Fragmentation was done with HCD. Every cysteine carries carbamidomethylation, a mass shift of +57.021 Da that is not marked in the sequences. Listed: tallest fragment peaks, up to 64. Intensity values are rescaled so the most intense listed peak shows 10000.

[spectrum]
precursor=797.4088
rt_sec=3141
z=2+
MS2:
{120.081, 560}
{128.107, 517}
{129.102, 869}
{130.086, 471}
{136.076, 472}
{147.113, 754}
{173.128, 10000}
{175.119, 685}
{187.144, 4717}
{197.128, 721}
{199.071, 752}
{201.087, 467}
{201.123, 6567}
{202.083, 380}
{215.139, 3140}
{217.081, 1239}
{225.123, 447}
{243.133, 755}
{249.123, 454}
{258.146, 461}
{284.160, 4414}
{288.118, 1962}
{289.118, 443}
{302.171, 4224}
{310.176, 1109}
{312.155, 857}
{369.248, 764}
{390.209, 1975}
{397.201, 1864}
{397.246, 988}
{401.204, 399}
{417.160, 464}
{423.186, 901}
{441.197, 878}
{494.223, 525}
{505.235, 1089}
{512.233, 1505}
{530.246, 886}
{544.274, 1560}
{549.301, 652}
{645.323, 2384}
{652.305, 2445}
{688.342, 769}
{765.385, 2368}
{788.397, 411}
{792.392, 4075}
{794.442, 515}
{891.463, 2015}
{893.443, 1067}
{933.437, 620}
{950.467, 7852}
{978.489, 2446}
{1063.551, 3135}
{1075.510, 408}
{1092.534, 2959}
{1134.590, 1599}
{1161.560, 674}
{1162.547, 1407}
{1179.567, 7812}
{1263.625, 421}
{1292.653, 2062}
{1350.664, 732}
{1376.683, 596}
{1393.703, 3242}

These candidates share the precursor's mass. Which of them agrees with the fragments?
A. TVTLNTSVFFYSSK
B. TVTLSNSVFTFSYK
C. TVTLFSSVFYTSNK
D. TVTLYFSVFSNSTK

Answer: B, TVTLSNSVFTFSYK.

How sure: firm, 99%
Matched peaks:
  147.11 y1
  310.18 y2
  544.27 y4
  645.32 y5
  792.39 y6
  891.46 y7
  978.49 y8
  1092.53 y9
  1179.57 y10
  1292.65 y11
  1393.70 y12
  201.12 b2
  302.17 b3
  129.10 y1-H2O
  130.09 y1-NH3
  1075.51 y9-NH3
  1161.56 y10-H2O
  1162.55 y10-NH3
  1376.68 y12-NH3
  688.34 y12-H2O++
  284.16 b3-H2O
  397.25 b4-H2O
  173.13 a2
  187.14 internal-TL-CO
  197.13 internal-TL-H2O
  202.08 internal-SN
  215.14 internal-TL
  249.12 internal-FT
  120.08 imm(F)
  136.08 imm(Y)